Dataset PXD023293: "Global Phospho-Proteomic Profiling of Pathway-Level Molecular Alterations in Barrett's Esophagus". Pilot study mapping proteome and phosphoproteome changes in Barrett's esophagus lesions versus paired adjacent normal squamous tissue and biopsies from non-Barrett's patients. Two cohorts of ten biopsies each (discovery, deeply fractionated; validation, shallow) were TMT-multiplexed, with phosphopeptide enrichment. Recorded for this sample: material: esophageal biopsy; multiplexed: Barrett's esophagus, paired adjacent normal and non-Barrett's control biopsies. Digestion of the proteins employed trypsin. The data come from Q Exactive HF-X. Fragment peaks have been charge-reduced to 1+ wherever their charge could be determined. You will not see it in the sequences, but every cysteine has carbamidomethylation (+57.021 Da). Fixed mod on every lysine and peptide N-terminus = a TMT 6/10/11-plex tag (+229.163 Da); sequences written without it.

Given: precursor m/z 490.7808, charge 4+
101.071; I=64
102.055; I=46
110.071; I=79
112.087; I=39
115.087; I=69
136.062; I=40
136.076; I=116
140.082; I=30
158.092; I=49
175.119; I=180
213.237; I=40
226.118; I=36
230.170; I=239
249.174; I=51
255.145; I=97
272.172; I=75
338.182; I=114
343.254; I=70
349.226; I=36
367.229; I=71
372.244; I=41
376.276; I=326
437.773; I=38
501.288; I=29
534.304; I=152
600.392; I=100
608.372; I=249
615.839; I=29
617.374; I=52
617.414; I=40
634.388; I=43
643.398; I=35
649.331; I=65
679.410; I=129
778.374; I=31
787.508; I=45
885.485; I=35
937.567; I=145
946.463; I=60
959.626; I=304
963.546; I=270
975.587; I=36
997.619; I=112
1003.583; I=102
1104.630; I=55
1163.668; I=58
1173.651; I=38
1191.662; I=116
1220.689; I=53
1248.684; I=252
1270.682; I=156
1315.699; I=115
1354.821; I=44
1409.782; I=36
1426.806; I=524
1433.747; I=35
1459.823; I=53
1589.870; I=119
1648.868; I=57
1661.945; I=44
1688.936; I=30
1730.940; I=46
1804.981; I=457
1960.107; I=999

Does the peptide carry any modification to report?
No, there is none to report.

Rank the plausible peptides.
AAEKRPAEDYVPR
How sure: 0.99
Other possibilities: none found

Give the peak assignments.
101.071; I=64 [?]
102.055; I=46 [immonium E]
110.071; I=79 [?]
112.087; I=39 [immonium R-NH3]
115.087; I=69 [?]
136.062; I=40 [?]
136.076; I=116 [immonium Y]
140.082; I=30 [?]
158.092; I=49 [y1-NH3]
175.119; I=180 [y1]
213.237; I=40 [?]
226.118; I=36 [?]
230.170; I=239 [intact tag]
249.174; I=51 [?]
255.145; I=97 [y2-NH3]
272.172; I=75 [y2]
338.182; I=114 [?]
343.254; I=70 [?]
349.226; I=36 [?]
367.229; I=71 [?]
372.244; I=41 [b2]
376.276; I=326 [?]
437.773; I=38 [?]
501.288; I=29 [b3]
534.304; I=152 [y4]
600.392; I=100 [?]
608.372; I=249 [?]
615.839; I=29 [?]
617.374; I=52 [?]
617.414; I=40 [?]
634.388; I=43 [?]
643.398; I=35 [?]
649.331; I=65 [y5]
679.410; I=129 [?]
778.374; I=31 [y6]
787.508; I=45 [?]
885.485; I=35 [?]
937.567; I=145 [?]
946.463; I=60 [y8]
959.626; I=304 [?]
963.546; I=270 [?]
975.587; I=36 [?]
997.619; I=112 [b5-NH3]
1003.583; I=102 [?]
1104.630; I=55 [?]
1163.668; I=58 [?]
1173.651; I=38 [?]
1191.662; I=116 [?]
1220.689; I=53 [?]
1248.684; I=252 [?]
1270.682; I=156 [?]
1315.699; I=115 [?]
1354.821; I=44 [?]
1409.782; I=36 [b9-NH3]
1426.806; I=524 [b9]
1433.747; I=35 [?]
1459.823; I=53 [y10]
1589.870; I=119 [b10]
1648.868; I=57 [?]
1661.945; I=44 [?]
1688.936; I=30 [b11]
1730.940; I=46 [?]
1804.981; I=457 [?]
1960.107; I=999 [prec]

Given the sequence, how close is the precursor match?
The m/z calculates to 490.7809, so the error is -0.1 ppm.

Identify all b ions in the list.
b2, b3, b9, b10 and b11.

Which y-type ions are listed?
y1, y2, y4, y5, y6, y8 and y10.

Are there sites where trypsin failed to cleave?
n = 1; after K4.